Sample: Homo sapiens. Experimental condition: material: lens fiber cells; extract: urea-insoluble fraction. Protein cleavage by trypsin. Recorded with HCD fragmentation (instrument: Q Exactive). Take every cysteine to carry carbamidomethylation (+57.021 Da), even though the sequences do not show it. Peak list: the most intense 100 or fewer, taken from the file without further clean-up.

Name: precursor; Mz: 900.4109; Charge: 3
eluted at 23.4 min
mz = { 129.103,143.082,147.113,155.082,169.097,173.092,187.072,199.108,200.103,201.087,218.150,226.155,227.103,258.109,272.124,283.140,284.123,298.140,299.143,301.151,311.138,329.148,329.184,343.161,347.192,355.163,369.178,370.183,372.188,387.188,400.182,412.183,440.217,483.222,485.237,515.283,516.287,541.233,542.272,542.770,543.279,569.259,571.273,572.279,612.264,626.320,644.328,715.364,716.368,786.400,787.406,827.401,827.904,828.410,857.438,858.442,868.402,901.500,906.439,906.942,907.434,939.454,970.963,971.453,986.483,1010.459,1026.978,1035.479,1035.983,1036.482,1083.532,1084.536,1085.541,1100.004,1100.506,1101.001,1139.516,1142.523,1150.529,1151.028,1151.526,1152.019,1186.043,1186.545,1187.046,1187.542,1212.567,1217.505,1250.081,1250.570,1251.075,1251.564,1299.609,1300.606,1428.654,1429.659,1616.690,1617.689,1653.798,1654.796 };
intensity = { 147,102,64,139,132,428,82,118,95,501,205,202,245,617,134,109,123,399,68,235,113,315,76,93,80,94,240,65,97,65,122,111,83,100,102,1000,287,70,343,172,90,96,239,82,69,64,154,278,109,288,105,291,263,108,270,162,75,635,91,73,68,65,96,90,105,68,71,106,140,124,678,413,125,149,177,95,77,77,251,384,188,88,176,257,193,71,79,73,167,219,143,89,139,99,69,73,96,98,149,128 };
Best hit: AEGAATEEEGTPKESEPQ[Deamidated]AAAEPAEAK, probability 99%
Formula: C111H175N29O49; Share of listed intensity explained: 86%; Cleavages seen: 22 of 26; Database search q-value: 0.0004; Protein match: Brain acid soluble protein 1 (BASP1, P80723); Location: 26-52; Precursor neutral mass: 2698.211 Da; Stretches of unproven order: A1-E2, G10-T11, P12-K13, P23-A24
Ion assignments: 515.28 = y(5), 1083.53 = y(11), 258.11 = b(3), 201.09 = b(2), 173.09 = a(2), 1084.54 = y(11) M+1, 298.14 = internal-PQ[Deamidated]A, 1151.03 = y(22) 2+ M+1, 542.27 = y(11) 2+, 329.15 = b(4), 827.40 = y(16) 2+, 786.40 = y(8), 516.29 = y(5) M+1, 715.36 = y(7), 857.44 = y(9), 827.90 = y(16) 2+ M+1, 1186.55 = y(23) 2+ M+1, 1150.53 = y(22) 2+, 227.10 = internal-EP, 369.18 = internal-PQ[Deamidated]AA, 571.27 = internal-PKESE, 301.15 = a(4), 218.15 = y(2), 226.16 = internal-PK, 1187.05 = y(23) 2+ M+2, 1151.53 = y(22) 2+ M+2, 1100.51 = y(21) 2+ M+1, 1186.04 = y(23) 2+, 542.77 = y(11) 2+ M+1, 1250.08 = y(25) 2+, 858.44 = y(9) M+1, 644.33 = y(6), 1100.00 = y(21) 2+, 1653.80 = y(16), 129.10 = y(1)-H2O, 1035.98 = y(20) 2+ M+1, 1299.61 = y(13), 272.12 = internal-Q[Deamidated]AA, 169.10 = internal-PA, 1654.80 = y(16) M+1, 1085.54 = y(11) M+2, 1036.48 = y(20) 2+ M+2, 400.18 = b(5), 199.11 = internal-TP, 311.14 = b(4)-H2O, 716.37 = y(7) M+1, 828.41 = y(16) 2+ M+2, 1035.48 = y(20) 2+, 986.48 = y(10), 787.41 = y(8) M+1, 485.24 = y(10)-NH3 2+, 143.08 = internal-AA, 483.22 = b(6)-H2O, 1300.61 = y(13) M+1, 1617.69 = b(16) M+1, 372.19 = a(5), 569.26 = internal-PQ[Deamidated]AAAE, 970.96 = y(19) 2+, 1616.69 = b(16), 1101.00 = y(21) 2+ M+2, 200.10 = internal-GAA, 343.16 = internal-Q[Deamidated]AAA, 906.44 = y(18) 2+, 1152.02 = y(22) 2+ M+3, 440.22 = internal-PQ[Deamidated]AAA, 572.28 = internal-PKESE M+1, 187.07 = internal-EG, 347.19 = y(3), 1212.57 = y(12), 329.18 = y(3)-H2O, 1429.66 = y(14) M+1, 906.94 = y(18) 2+ M+1, 1187.54 = y(23) 2+ M+3, 1026.98 = y(20)-NH3 2+, 612.26 = b(7)-H2O, 1428.65 = y(14), 299.14 = internal-PQ[Deamidated]A M+1, 370.18 = internal-PQ[Deamidated]AA M+1, 147.11 = y(1), 626.32 = y(6)-H2O